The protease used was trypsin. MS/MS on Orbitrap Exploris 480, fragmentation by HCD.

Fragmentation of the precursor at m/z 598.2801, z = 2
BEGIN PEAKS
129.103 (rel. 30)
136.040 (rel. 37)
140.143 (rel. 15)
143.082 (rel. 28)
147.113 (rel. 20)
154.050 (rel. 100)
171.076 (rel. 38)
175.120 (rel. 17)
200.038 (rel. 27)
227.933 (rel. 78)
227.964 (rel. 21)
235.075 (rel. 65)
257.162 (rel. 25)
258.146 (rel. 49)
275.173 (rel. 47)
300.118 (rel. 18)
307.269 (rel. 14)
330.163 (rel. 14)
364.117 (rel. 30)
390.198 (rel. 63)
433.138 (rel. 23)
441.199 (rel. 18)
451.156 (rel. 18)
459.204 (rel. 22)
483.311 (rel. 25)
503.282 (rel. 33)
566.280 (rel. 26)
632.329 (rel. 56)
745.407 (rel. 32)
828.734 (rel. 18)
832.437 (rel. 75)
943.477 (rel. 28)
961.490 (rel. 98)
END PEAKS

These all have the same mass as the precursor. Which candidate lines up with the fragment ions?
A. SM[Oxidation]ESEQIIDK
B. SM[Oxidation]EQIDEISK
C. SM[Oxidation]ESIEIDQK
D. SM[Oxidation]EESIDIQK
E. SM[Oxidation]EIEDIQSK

The answer is C. b and y ions that find a matching peak: 7 for A, 5 for B, 11 for C, 7 for D and 5 for E.

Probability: 99%
Fragment annotation: 961.490 -> y8 | 832.437 -> y7 | 235.075 -> b2 | 390.198 -> y3 | 632.329 -> y5 | 258.146 -> y2-NH3 | 275.173 -> y2 | 171.076 -> b2-CH4SO | 503.282 -> y4 | 745.407 -> y6 | 364.117 -> b3 | 129.103 -> y1-H2O | 943.477 -> y8-H2O | 566.280 -> prec-CH4SO++ | 257.162 -> y2-H2O | 433.138 -> b4-H2O | 147.113 -> y1 | 300.118 -> b3-CH4SO | 451.156 -> b4